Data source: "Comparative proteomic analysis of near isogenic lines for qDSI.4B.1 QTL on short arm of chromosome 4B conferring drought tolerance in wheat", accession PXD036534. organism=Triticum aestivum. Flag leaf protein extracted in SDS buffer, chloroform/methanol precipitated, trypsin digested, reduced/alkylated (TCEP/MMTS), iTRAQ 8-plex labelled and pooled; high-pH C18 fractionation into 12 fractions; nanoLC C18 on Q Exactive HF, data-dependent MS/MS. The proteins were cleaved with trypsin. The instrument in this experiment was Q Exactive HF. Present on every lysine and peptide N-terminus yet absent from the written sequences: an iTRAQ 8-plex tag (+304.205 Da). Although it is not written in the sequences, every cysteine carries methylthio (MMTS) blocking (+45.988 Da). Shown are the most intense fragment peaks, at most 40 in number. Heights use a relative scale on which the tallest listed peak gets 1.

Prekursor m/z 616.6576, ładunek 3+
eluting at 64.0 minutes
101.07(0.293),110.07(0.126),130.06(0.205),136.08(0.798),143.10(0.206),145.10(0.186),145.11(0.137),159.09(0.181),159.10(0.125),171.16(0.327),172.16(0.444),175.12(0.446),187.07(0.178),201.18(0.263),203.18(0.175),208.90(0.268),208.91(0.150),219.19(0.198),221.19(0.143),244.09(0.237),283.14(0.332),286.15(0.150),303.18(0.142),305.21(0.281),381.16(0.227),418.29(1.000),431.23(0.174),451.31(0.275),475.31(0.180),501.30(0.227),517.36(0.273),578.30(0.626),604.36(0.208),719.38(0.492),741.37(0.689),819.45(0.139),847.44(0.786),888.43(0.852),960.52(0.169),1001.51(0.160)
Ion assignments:
175.12 y1 +R
303.18 y2 +Q
431.23 y3 +Q
578.30 y4 +F
741.37 y5 +Y
888.43 y6 +F
1001.51 y7 +L
418.29 b1 +I
475.31 b2 +G
604.36 b3 +E
719.38 b4 +D
847.44 b5 +Q
960.52 b6 +L
286.15 y2-NH3
819.45 a5
187.07 int GE
244.09 int DQ
101.07 immonium Q
136.08 immonium Y
305.21 tag ion
Match: IGEDQLFYFQQR - secure
Formula: C78[13C]7H126N21[15N]O24 | Monoisotopic mass: 1846.9521 Da | Error: -0.6 ppm | Explained intensity: 64% | Bonds covered: 11 of 11 | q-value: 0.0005 | Observed mass: 1846.951 Da